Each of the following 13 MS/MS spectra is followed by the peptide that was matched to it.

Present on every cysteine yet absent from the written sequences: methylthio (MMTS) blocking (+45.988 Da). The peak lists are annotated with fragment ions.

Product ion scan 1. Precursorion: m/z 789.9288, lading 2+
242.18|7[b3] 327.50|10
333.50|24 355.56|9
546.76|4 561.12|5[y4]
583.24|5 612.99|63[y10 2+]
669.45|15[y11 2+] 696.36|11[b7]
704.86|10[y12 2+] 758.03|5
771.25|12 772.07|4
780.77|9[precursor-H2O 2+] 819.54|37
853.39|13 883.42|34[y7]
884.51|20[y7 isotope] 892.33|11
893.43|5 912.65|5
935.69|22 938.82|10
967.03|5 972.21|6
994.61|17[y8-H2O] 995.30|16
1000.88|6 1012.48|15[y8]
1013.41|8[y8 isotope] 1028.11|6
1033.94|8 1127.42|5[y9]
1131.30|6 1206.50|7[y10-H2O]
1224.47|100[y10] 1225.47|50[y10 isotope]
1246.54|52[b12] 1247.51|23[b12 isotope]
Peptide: VAALPDEPPKIDWK
Probability correct: 0.99
Mods: none | Share of listed intensity explained: 66% | Backbone bonds with an ion: 8 of 13

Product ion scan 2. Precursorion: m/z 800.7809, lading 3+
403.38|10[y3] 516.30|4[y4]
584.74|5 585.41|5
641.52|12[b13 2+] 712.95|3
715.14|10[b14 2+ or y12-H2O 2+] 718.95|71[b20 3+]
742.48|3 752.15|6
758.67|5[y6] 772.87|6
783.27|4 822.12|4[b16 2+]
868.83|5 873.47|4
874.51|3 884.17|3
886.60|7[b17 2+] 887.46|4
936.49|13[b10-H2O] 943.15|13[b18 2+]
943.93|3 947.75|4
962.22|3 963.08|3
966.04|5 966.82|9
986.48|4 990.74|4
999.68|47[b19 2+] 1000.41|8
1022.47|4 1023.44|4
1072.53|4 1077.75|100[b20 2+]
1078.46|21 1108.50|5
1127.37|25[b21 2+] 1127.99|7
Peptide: GHPGIIPPNATLIFDVELLRVE
Probability correct: 0.90
Mods: none | Share of listed intensity explained: 70% | Backbone bonds with an ion: 7 of 21

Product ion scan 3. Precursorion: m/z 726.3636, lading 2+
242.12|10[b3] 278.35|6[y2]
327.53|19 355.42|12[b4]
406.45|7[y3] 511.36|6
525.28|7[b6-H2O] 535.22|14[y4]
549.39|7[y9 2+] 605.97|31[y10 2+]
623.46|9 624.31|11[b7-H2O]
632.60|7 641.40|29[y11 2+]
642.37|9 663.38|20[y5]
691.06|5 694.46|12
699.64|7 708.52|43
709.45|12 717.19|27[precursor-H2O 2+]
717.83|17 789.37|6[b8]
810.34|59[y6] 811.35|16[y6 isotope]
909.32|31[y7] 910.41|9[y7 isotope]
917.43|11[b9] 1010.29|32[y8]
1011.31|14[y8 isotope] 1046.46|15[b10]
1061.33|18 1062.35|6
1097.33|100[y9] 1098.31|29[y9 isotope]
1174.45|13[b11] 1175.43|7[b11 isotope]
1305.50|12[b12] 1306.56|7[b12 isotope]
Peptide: VAAISTVM[Oxidation]QEQMK
Probability correct: 0.99
Mods: oxidation on M8 | Share of listed intensity explained: 76% | Backbone bonds with an ion: 11 of 12

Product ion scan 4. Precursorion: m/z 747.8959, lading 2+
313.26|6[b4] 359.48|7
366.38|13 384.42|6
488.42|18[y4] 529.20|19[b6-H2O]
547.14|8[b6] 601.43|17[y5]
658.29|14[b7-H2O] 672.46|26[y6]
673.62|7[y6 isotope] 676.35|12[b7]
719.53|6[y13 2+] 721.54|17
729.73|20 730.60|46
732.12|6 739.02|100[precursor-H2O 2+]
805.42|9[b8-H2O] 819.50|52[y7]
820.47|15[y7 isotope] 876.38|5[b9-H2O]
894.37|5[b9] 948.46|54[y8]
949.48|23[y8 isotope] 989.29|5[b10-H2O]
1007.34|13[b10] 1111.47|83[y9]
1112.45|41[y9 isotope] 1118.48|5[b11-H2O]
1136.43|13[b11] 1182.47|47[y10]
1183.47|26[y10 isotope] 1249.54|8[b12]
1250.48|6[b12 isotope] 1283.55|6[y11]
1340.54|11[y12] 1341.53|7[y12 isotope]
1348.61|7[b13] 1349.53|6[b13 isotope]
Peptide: GPGTAYEFALEIVK
Probability correct: 0.99
Mods: none | Share of listed intensity explained: 85% | Backbone bonds with an ion: 13 of 13

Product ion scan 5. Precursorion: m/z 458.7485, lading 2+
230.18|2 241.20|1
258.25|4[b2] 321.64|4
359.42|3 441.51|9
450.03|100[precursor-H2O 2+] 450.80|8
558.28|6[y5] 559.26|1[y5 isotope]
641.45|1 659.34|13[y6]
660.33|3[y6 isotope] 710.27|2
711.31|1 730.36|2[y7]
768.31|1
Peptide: WATPQSVK
Probability correct: 0.90
Mods: none | Share of listed intensity explained: 80% | Backbone bonds with an ion: 3 of 7

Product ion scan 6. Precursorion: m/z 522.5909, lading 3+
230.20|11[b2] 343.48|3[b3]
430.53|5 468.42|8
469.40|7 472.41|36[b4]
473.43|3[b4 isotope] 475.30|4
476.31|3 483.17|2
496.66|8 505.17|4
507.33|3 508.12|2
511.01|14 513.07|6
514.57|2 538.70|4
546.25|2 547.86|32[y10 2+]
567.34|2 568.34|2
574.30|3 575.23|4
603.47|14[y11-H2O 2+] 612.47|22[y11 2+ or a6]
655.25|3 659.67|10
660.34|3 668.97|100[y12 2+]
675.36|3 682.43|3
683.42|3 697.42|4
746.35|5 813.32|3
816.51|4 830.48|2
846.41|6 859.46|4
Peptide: TQIEPAIGTPHCPR
Probability correct: 0.90
Mods: only the fixed ones | Share of listed intensity explained: 61% | Backbone bonds with an ion: 3 of 13

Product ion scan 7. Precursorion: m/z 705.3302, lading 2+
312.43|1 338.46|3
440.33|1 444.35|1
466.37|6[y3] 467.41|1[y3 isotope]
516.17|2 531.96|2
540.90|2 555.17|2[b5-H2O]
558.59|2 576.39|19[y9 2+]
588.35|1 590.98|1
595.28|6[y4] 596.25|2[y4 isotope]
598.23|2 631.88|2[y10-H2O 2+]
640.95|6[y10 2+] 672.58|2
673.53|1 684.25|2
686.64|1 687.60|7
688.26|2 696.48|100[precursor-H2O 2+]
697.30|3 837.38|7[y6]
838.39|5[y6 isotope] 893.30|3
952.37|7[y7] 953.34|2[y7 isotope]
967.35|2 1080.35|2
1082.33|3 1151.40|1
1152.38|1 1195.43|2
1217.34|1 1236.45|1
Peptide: EEAQDEIEKYR
Probability correct: 0.99
Mods: none | Share of listed intensity explained: 76% | Backbone bonds with an ion: 6 of 10

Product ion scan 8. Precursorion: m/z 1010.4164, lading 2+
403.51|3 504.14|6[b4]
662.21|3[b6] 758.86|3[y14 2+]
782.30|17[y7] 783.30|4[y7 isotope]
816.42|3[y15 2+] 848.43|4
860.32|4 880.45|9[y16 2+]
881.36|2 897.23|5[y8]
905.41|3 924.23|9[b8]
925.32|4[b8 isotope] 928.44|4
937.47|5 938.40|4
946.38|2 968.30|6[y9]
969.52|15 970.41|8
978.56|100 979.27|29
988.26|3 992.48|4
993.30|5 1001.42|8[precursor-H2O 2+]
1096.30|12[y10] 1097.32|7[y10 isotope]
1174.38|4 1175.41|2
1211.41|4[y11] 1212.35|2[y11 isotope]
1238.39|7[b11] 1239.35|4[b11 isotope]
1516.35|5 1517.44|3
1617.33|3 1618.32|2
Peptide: MEKDSAM[Oxidation]DKADTCEGQAK
Probability correct: 0.90
Mods: oxidation on M7 | Share of listed intensity explained: 34% | Backbone bonds with an ion: 9 of 17

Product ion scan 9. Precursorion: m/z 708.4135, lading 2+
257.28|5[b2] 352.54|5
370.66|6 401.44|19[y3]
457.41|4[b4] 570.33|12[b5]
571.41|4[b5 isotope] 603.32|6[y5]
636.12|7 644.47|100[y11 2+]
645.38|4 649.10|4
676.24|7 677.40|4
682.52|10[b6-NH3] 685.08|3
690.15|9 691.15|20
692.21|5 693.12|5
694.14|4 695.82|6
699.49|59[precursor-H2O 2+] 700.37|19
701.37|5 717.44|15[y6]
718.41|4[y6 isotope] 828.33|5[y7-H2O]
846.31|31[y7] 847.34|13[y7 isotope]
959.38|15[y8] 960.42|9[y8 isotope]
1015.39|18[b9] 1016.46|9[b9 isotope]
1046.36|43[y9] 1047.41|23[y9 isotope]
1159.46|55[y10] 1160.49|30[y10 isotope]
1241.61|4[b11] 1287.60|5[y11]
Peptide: KKLSIENSDLLR
Probability correct: 0.99
Mods: none | Share of listed intensity explained: 82% | Backbone bonds with an ion: 9 of 11

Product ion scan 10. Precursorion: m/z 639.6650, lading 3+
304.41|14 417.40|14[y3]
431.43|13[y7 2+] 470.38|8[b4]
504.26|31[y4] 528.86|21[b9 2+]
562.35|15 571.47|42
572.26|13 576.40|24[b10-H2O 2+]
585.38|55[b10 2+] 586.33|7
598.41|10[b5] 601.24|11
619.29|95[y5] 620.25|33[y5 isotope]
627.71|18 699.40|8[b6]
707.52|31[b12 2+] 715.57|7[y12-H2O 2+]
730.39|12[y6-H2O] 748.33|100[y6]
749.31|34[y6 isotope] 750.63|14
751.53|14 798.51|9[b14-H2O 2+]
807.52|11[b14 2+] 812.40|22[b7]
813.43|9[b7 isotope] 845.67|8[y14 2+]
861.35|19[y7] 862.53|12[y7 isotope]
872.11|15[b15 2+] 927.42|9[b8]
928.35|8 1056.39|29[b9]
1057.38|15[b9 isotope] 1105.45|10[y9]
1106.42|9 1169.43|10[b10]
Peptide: VKLEQTLDELEDSLER
Probability correct: 0.99
Mods: none | Share of listed intensity explained: 80% | Backbone bonds with an ion: 13 of 15

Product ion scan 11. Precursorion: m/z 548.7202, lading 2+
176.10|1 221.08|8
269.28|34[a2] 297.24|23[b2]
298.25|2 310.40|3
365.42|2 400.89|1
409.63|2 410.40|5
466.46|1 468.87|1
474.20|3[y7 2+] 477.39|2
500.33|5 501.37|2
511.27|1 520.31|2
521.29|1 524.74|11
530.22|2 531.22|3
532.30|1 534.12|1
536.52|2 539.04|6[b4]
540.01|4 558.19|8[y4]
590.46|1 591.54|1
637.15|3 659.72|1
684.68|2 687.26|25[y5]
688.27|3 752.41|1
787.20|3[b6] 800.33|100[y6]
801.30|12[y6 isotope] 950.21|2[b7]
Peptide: CFLECVYK
Probability correct: 0.99
Mods: only the fixed ones | Share of listed intensity explained: 74% | Backbone bonds with an ion: 6 of 7

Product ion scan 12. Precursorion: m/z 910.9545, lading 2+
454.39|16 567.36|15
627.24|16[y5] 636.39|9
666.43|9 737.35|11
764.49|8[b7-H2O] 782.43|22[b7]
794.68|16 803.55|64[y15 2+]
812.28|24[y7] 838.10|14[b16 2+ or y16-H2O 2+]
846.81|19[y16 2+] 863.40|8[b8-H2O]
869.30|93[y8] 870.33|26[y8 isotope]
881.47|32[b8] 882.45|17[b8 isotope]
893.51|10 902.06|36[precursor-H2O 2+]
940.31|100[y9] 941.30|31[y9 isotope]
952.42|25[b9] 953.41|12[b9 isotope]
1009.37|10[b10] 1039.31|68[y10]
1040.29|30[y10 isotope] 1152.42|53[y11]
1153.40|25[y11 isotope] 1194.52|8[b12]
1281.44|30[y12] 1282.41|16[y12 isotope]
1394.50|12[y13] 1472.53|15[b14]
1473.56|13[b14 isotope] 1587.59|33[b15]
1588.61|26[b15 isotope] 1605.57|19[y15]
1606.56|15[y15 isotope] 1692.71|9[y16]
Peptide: KSPNLEIVAGGQYDDSK
Probability correct: 0.99
Mods: none | Share of listed intensity explained: 92% | Backbone bonds with an ion: 12 of 16

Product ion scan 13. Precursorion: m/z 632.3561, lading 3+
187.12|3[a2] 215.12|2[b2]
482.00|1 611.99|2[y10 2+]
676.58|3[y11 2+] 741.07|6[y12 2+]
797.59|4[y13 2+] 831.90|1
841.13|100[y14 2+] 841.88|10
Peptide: TISLEEFLPIYSQVKK
Probability correct: 0.90
Mods: none | Share of listed intensity explained: 91% | Backbone bonds with an ion: 5 of 15

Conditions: Sample origin: Bemisia tabaci. Experimental condition: material: whole adult insects; medium: cotton seedlings. The peptides come from proteins digested with trypsin. The mass spectrometer was LTQ Orbitrap Velos. Fragment masses are of low resolution, good to about 0.5 m/z.